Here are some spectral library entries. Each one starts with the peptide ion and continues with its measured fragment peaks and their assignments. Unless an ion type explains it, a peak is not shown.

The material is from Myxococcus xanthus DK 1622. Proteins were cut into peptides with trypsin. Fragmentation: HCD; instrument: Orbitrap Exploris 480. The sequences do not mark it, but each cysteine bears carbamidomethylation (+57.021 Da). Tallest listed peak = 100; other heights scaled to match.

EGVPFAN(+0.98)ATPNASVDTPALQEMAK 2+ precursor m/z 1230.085
316.166 17 internal-PFA
349.191 6 y3
431.192 19 internal-PFAN(+0.98)
478.235 7 y4
502.229 21 internal-PFAN(+0.98)A
512.249 8 b5-18
573.302 7 a6
583.282 7 b6-18
601.299 16 b6
603.276 22 internal-PFAN(+0.98)AT
606.290 11 y5
719.376 7 y6
759.369 5 a8
786.389 13 y15(2+)
787.365 12 b8
836.913 6 y16(2+)
870.396 9 b9-18
887.464 39 y8
888.421 21 b9
965.466 9 y19(2+)
988.516 21 y9
1078.529 16 y21-18(2+)
1087.530 98 y21(2+)
1103.540 17 y10
1202.616 9 y11
1221.103 5 prec-18(2+)
1221.585 7 prec-17(2+)
1289.640 19 y12
1360.680 7 y13
1474.738 4 y14
1553.766 4 y15-18
1554.757 6 y15-17
1571.774 100 y15
1672.825 35 y16
1743.865 16 y17
1858.888 39 y18
1929.909 11 y19
2076.998 5 y20
2174.023 5 y21
Confidence: confident, 98%

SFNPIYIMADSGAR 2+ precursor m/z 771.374
262.120 6 internal-FN
277.154 4 internal-IY
325.187 14 internal-NPI
349.151 12 b3
373.184 13 y4-17
374.208 13 internal-PIY
390.209 20 y4
429.179 6 b4-17
446.202 9 b4
487.290 3 internal-PIYI
488.254 3 internal-NPIY
505.232 10 y5
531.296 4 a5
542.264 6 b5-17
559.287 5 b5
576.275 21 y6
597.304 22 y11(2+)
707.314 53 y7
722.351 6 b6
820.398 53 y8
966.475 3 b8
983.463 100 y9
1096.544 17 y10
1193.599 78 y11
1307.653 11 y12
Confidence: confident, 99%

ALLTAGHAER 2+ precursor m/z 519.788
298.214 13 b3
320.664 15 y6(2+)
362.181 9 y7-18(2+)
371.187 35 y7(2+)
399.265 10 b4
418.725 15 y8-18(2+)
427.727 45 y8(2+)
475.271 8 y9-18(2+)
510.785 14 prec-18(2+)
511.272 10 prec-17(2+)
512.266 18 y4
569.279 57 y5
640.315 57 y6
646.361 7 b7-18
741.365 100 y7
854.450 54 y8
Confidence: confident, 99%